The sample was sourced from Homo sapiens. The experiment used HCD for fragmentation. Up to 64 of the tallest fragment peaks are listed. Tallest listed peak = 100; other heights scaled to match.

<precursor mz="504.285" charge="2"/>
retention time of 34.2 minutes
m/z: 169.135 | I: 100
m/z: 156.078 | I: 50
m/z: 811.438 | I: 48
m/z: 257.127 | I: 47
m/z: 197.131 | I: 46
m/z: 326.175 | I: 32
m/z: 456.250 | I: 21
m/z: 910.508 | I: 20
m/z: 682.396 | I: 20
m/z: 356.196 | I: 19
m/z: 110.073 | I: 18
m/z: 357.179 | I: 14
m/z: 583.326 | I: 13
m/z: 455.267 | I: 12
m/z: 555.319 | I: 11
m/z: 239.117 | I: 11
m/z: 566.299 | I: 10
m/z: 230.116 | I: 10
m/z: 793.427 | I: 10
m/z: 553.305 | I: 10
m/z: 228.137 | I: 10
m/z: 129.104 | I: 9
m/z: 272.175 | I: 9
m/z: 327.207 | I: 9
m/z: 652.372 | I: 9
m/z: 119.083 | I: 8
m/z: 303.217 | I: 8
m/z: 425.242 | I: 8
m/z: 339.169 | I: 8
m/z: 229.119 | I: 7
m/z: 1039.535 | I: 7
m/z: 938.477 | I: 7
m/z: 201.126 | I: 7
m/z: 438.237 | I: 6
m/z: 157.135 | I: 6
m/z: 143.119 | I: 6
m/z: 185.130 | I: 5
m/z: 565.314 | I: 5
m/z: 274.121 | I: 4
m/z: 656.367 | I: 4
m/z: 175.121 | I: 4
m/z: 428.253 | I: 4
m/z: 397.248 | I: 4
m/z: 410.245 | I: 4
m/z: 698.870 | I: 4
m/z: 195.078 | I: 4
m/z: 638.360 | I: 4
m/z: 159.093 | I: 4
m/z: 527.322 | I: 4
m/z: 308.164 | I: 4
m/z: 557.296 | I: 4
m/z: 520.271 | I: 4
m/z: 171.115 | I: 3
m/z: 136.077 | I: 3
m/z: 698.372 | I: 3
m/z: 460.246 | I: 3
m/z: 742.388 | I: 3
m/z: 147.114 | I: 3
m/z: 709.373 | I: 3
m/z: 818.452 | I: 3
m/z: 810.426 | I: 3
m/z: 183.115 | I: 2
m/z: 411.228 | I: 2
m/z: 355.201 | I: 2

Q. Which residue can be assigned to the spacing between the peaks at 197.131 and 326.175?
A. The distance between the peaks is 129.044, which fits the residue mass of glutamate (E), 129.043.

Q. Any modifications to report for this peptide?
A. No, none to report.

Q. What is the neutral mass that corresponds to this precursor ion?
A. 1006.555 Da. Working: subtract the proton mass 1.00728 from the m/z, then multiply by 2.

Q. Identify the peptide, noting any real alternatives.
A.
1) PVEVQVVTH (0.99)

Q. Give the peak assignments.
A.
  156.078 y1 +H
  257.127 y2 +T
  356.196 y3 +V
  455.267 y4 +V
  228.137 y4++
  583.326 y5 +Q
  682.396 y6 +V
  811.438 y7 +E
  910.508 y8 +V
  197.131 b2 +PV
  326.175 b3 +E
  425.242 b4 +V
  553.305 b5 +Q
  652.372 b6 +V
  239.117 y2-H2O
  565.314 y5-H2O
  566.299 y5-NH3
  793.427 y7-H2O
  308.164 b3-H2O
  169.135 a2
  397.248 a4
  183.115 int. VT-H2O
  201.126 int. VT
  229.119 int. VE
  327.207 int. VQV
  339.169 int. EVQ-H2O
  357.179 int. EVQ
  428.253 int. QVVT
  456.250 int. VEVQ
  110.073 imm(H)

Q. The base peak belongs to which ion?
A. You are looking at a2 at m/z 169.135, which corresponds to the first 2 residues (PV), charge 1+, minus CO.

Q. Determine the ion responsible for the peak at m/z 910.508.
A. m/z 910.508 is identified as y8, representing the last 8 residues (VEVQVVTH), charge 1+.

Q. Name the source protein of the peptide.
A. Actin-related protein 3B (ACTR3B, Q9P1U1), residues 362 to 370.